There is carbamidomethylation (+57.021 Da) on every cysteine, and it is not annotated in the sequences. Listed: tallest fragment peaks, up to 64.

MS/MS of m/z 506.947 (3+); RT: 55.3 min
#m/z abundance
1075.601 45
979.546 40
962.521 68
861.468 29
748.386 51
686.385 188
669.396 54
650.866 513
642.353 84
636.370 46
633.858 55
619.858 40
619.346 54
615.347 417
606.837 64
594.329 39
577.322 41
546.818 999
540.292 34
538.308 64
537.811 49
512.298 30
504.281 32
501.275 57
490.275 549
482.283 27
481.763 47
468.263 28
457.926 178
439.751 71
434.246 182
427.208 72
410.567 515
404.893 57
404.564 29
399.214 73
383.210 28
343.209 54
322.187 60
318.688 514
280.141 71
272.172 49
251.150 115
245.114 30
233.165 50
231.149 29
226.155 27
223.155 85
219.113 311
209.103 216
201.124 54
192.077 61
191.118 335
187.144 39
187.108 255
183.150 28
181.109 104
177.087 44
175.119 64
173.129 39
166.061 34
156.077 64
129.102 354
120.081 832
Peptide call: FAAHLTLEHRAPR (99%)
Mods: none; Chemical formula: C68H107N23O17; Monoisotopic mass: 1517.8215 Da; Explained intensity: 83%; Backbone bonds with an ion: 11 of 12; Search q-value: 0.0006; Neutral mass: 1517.819 Da; Order not shown by the fragments: H9-R10
Fragment matches:
546.818	y9^2
120.081	imm. F
490.275	y8^2
410.567	y10^3
318.688	y5^2
650.866	y11^2
615.347	y10^2
191.118	a2
219.113	b2
209.103	int(AH)
686.385	y12^2
434.246	y11^3
457.926	y12^3
251.150	int(HL)
181.109	int(AH-CO)
223.155	int(HL-CO)
642.353	y11-NH3^2
399.214	a4
427.208	b4
439.751	y7^2
280.141	int(AAH)
962.521	y8-NH3
175.119	y1
606.837	y10-NH3^2
538.308	y9-NH3^2
322.187	int(AHL)
501.275	precursor-NH3^3
343.209	y3
619.346	y5-NH3
748.386	y6-NH3
272.172	y2
537.811	y9-H2O^2
481.763	y8-NH3^2
636.370	y5
1075.601	y9-NH3
979.546	y8
540.292	b5
512.298	a5
861.468	y7-NH3
383.210	y6^2
482.283	y4-NH3

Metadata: Peptides were generated by digestion with Asp-N. Run on Orbitrap Exploris 480, fragmented with HCD.